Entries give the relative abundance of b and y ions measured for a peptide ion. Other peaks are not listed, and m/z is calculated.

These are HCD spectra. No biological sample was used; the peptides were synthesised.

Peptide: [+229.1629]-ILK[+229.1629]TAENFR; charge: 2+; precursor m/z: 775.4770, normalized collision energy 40
175.119:83 <y1>
322.187:28 <y2>
343.254:100 <b1>
436.230:74 <y3>
456.338:48 <b2>
457.826:12 <b4^2>
493.344:18 <b5^2>
547.811:3 <y7^2>
557.865:32 <b6^2>
565.273:12 <y4>
604.353:14 <y8^2>
614.887:39 <b7^2>
636.310:26 <y5>
688.421:13 <b8^2>
737.358:30 <y6>
813.596:22 <b3>
914.644:13 <b4>
985.681:9 <b5>
1094.616:25 <y7>
1114.724:14 <b6>
1207.700:51 <y8>
1228.767:17 <b7>

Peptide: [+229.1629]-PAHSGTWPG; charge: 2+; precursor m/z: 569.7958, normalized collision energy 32
173.092:100 <y2>
311.679:4 <b4^2>
340.190:9 <b5^2>
359.171:8 <y3>
390.714:31 <b6^2>
398.260:6 <b2>
483.753:12 <b7^2>
535.319:9 <b3>
622.351:4 <b4>
679.372:5 <b5>
780.420:18 <b6>
966.500:12 <b7>

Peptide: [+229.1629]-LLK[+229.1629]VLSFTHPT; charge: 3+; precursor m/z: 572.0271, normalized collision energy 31
217.118:81 <y2>
343.254:2 <b1>
354.177:2 <y3>
407.302:2 <b3^2>
456.338:1 <b2>
456.836:5 <b4^2>
513.378:9 <b5^2>
556.894:14 <b6^2>
630.428:26 <b7^2>
680.952:100 <b8^2>
686.414:1 <y10^2>
749.482:50 <b9^2>
813.596:1 <b3>
912.665:1 <b4>
1025.749:2 <b5>
1112.781:1 <b6>
1259.849:3 <b7>
1360.897:11 <b8>

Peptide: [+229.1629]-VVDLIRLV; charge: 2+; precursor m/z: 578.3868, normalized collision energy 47
118.086:2 <y1>
231.170:5 <y2>
329.239:21 <b1>
387.271:6 <y3>
428.307:10 <b2>
463.305:5 <b6^2>
500.355:3 <y4>
543.334:100 <b3>
613.440:37 <y5>
656.418:42 <b4>
728.466:8 <y6>
769.502:9 <b5>
827.535:8 <y7>

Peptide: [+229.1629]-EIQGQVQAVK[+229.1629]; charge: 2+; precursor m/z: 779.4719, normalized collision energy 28
359.213:61 <b1>
376.276:100 <y1>
472.297:49 <b2>
475.344:35 <y2>
546.381:42 <y3>
600.355:51 <b3>
657.377:14 <b4>
674.440:49 <y4>
773.508:35 <y5>
785.435:47 <b5>
884.504:36 <b6>
958.588:59 <y7>
1012.562:36 <b7>
1083.600:26 <b8>
1086.647:33 <y8>
1182.668:51 <b9>
1199.731:26 <y9>

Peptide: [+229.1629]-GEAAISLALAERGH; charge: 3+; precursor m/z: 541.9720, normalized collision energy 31
156.077:45 <y1>
213.098:4 <y2>
285.143:5 <y5^2>
341.685:23 <y6^2>
369.199:8 <y3>
377.204:19 <y7^2>
416.234:3 <b2>
433.746:11 <y8^2>
477.262:8 <y9^2>
487.271:17 <b3>
498.242:25 <y4>
533.804:2 <y10^2>
558.308:100 <b4>
569.279:95 <y5>
671.393:48 <b5>
682.363:81 <y6>
706.409:4 <b12^2>
753.400:83 <y7>
758.425:65 <b6>
866.484:16 <y8>
871.509:11 <b7>
942.546:17 <b8>
953.516:17 <y9>